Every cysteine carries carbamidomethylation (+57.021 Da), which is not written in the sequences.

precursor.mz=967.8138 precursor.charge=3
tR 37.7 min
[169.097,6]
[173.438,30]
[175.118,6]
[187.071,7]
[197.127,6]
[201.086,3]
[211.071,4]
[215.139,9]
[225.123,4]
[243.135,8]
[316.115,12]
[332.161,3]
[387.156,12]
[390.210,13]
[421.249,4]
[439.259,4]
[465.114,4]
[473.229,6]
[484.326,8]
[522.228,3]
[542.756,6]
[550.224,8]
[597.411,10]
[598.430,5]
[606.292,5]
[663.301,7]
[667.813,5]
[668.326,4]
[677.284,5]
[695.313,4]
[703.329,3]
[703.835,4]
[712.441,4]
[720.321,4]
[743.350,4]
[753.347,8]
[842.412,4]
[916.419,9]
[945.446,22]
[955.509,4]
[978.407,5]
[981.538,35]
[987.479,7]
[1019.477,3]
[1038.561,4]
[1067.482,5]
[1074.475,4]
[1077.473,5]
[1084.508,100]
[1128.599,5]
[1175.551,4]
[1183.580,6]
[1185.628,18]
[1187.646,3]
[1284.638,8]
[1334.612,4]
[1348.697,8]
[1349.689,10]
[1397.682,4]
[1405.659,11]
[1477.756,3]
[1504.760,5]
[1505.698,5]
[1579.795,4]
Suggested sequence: DAEAYLGEEVKEAVITVPAYFTDSQR
Est. probability: 0.99
Molecular formula: C129H197N31O45
Mass error: +4.0 ppm
Protein match: Chaperone protein DnaK (dnaK, Q8RH05)
Observed mass: 2900.420 Da
Residues whose order the peaks leave open: D1-A2, K11-E12, V14-I15, P18-A19, T22-D23, S24-Q25
Fragment ions:
y9	1084.508
y3	390.210
b4	387.156
b3	316.115
b13	1405.659
y24-NH3++	1349.689
IT internal	215.139
y7	916.419
y6	753.347
b5	550.224
y11	1284.638
b6	663.301
b2	187.071
y9++	542.756
y1	175.118
y10	1183.580
PA internal	169.097
VP internal	197.127
y9-NH3	1067.482
y5	606.292
b12++	667.813
b9	978.407
b10	1077.473
b13++ isotope	703.835
b7	720.321
b12	1334.612
AE internal	201.086
PAY internal	332.161
b13++	703.329
Apparently also in the isolation window: ELLTEYGFPGDDIPVIR (2+, m/z 967.50): b2 243.135, y4 484.326, y5 597.411, y6 712.441, y9 981.538, y11 1185.628, y12 1348.697

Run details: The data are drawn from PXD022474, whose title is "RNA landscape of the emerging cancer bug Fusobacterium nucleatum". The specimen is from Fusobacterium nucleatum subsp. nucleatum ATCC 23726. Experimental condition: strain: ATCC 23726. Cleavage enzyme: trypsin. Data were collected with HCD fragmentation on Orbitrap Fusion.